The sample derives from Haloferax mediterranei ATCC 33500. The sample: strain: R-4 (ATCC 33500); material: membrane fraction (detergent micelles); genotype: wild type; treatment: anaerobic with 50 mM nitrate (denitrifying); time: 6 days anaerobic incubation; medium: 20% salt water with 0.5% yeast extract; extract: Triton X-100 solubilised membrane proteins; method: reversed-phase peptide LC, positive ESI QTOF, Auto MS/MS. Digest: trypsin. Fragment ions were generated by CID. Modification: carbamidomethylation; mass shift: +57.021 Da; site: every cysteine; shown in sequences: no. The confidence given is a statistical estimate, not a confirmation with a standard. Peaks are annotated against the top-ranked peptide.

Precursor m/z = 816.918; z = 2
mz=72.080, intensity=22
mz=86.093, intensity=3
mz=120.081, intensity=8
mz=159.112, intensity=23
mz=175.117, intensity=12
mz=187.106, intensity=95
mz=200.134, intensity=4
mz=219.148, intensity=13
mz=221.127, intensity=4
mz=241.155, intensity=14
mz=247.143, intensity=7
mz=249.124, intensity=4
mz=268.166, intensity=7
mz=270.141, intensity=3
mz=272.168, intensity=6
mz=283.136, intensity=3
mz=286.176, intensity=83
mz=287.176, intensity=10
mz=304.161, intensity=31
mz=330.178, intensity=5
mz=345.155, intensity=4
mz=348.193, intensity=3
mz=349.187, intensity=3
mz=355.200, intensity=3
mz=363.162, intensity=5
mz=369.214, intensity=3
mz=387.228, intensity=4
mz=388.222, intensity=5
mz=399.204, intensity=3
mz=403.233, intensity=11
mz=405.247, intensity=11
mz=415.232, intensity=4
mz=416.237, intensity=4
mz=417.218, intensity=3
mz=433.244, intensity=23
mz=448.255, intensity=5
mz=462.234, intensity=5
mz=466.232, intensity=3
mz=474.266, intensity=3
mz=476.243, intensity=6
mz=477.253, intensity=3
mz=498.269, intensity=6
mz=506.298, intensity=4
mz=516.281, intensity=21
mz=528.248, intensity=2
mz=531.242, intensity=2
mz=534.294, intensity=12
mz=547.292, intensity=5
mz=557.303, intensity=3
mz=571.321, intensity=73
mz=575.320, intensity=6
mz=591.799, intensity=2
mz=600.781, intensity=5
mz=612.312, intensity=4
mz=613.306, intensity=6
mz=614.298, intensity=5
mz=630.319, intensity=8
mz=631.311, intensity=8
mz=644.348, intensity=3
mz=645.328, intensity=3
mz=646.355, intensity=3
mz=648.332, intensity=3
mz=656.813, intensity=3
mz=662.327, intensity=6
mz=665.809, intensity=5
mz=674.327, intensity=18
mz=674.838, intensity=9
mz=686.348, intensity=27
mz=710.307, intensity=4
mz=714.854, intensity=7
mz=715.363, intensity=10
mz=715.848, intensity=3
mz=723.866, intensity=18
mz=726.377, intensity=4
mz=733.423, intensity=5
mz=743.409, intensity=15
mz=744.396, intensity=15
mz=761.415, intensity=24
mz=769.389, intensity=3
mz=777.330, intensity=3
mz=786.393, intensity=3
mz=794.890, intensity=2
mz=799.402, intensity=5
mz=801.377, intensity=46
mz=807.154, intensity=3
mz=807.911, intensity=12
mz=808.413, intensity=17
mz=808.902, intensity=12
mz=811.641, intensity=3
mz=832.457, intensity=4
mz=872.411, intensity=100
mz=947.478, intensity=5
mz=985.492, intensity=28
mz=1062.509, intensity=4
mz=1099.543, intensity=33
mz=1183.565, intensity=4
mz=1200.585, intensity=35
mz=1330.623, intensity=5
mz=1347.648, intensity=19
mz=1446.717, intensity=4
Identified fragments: y1 = 175.117; y2 = 304.161; y3 = 403.233; y4 = 474.266; y5 = 571.321; y6 = 686.348; y7 = 801.377; y8 = 872.411; y9 = 985.492; y10 = 1099.543; y11 = 1200.585; y12 = 1347.648; y12 2+ = 674.327; y13 = 1446.717; y13 2+ = 723.866; b2 = 187.106; b3 = 286.176; b4 = 433.244; b5 = 534.294; b6 = 648.332; b7 = 761.415; b8 = 832.457; b9 = 947.478; b10 = 1062.509; y11-NH3 = 1183.565; y11-H2O 2+ = 591.799; y12-NH3 = 1330.623; y12-NH3 2+ = 665.809; y13-H2O 2+ = 714.854; y13-NH3 2+ = 715.363; b3-H2O = 268.166; b4-H2O = 415.232; b5-H2O = 516.281; b6-H2O = 630.319; b6-NH3 = 631.311; b7-H2O = 743.409; b7-NH3 = 744.396; a2 = 159.112; a4 = 405.247; a5 = 506.298; a7 = 733.423; precursor-H2O 2+ = 807.911; precursor-NH3 2+ = 808.413; VF-CO internal = 219.148; FT-CO internal = 221.127; VF internal = 247.143; FT internal = 249.124; VFT-H2O internal = 330.178; VFT internal = 348.193; VFTN internal = 462.234; imm V = 72.080; imm F = 120.081
Call: SVVFTNLADDPAVER, confident, 99%
Chemical formula: C71H113N19O25; Calculated monoisotopic mass: 1631.8155 Da; Share of listed intensity explained: 82%; Protein match: A-type ATP synthase subunit B (atpB, I3R1D2); Residues: 210-224; Species: Haloferax mediterranei; Neutral mass: 1631.821 Da; Order not fixed by the main ion series: S1-V2